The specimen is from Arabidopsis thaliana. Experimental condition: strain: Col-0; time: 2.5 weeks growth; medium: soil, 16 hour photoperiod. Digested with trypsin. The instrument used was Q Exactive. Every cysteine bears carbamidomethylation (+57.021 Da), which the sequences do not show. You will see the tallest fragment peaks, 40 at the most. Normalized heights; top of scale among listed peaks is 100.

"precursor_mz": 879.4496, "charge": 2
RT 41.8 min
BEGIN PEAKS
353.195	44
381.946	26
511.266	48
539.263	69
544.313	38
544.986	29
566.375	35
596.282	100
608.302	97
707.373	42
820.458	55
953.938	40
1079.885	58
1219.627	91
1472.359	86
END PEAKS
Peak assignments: 608.302 is y6+ | 707.373 is y7+ | 820.458 is y8+ | 1219.627 is y13+ | 539.263 is b5+ | 596.282 is b6+ | 511.266 is a5+
Ranked matches:
1. (-17.03)-QIAGWGADGVIVGSAM(+15.99)VK, probability 90%
Molecular formula: C78H124N20O24S
Monoisotopic mass: 1756.8818 Da
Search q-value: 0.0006